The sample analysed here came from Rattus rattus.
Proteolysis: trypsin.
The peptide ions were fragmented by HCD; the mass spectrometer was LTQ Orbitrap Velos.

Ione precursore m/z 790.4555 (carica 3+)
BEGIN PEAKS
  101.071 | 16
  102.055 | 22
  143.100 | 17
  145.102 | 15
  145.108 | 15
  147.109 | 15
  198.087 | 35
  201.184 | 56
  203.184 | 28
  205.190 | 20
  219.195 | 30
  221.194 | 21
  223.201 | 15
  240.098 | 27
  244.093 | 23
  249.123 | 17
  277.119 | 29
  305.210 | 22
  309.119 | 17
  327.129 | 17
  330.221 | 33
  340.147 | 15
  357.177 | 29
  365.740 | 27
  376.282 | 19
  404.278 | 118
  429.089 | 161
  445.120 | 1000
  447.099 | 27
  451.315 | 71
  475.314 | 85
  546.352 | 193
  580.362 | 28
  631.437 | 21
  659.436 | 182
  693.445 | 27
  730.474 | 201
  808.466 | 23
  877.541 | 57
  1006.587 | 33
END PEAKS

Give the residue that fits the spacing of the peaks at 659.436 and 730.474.
A gap of 71.038 fits alanine (A), residue mass 71.037.

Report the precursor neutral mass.
It comes to 2368.345 Da, via (m/z − 1.00728) × 3.

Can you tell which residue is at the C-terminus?
That is lysine (K).

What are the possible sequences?
(+304.21)-VAALAFEQSVLQDLEK(+304.21)
Confidence: 99%
Also possible: -

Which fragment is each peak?
451.315 y1 +K(+304.21) | 580.362 y2 +E | 693.445 y3 +L | 808.466 y4 +D | 404.278 b1 +(+304.21)-V | 475.314 b2 +A | 546.352 b3 +A | 659.436 b4 +L | 730.474 b5 +A | 877.541 b6 +F | 1006.587 b7 +E | 376.282 a1 | 631.437 a4 | 357.177 int(LQD) | 101.071 immonium Q | 102.055 immonium E | 305.210 cleaved tag

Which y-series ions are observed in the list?
y1, y2, y3 and y4.

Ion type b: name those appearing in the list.
b1, b2, b3, b4, b5, b6 and b7.

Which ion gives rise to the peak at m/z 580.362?
The ion y2 accounts for m/z 580.362: the last 2 residues (EK), charge 1+.